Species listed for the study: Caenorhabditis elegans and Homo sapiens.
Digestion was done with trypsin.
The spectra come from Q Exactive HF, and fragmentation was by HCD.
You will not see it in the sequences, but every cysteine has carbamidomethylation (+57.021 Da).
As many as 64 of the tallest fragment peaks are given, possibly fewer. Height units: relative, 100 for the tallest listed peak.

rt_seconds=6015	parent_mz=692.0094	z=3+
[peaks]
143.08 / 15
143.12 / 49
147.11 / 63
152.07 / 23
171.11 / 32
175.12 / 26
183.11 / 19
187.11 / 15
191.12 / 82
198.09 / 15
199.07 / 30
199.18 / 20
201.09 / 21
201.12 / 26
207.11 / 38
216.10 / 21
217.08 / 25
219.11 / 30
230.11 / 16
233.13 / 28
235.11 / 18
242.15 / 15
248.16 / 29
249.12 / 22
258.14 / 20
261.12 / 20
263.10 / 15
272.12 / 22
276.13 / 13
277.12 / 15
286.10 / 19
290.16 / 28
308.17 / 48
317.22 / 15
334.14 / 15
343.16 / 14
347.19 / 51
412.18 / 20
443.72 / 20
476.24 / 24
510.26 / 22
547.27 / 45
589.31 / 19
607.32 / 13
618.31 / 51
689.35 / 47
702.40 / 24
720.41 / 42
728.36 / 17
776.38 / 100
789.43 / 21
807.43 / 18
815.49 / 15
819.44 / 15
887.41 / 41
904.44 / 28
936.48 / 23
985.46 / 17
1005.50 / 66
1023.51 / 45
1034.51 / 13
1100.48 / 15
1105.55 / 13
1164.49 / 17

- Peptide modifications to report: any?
  No, there is none to report.

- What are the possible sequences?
  GIHPTTISESFQSAAAEAEK
Assignment confidence: very high, 99%

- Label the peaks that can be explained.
  147.11  y1
347.19  y3
476.24  y4
547.27  y5
618.31  y6
689.35  y7
776.38  y8
904.44  y9
171.11  b2
308.17  b3
607.32  b6
720.41  b7
807.43  b8
936.48  b9
1023.51  b10
258.14  y2-H2O
887.41  y9-NH3
443.72  y9-H2O²⁺
290.16  b3-H2O
589.31  b6-H2O
702.40  b7-H2O
789.43  b8-H2O
1005.50  b10-H2O
143.12  a2
143.08  int(AA)
183.11  int(IS-H2O)
198.09  int(QS-H2O)
199.07  int(SE-H2O)
201.09  int(AE)
201.12  int(IS)
207.11  int(SF-CO)
216.10  int(QS)
217.08  int(SE)
230.11  int(SAA)
235.11  int(SF)
272.12  int(AAE)
276.13  int(FQ)
343.16  int(AAAE)
Apparently also in the isolation window: AFDSSM(ox)AFFDTK [z=2] - b2 219.11, y2 248.16, b3 334.14, y4 510.26, y6 728.36, y10 1164.49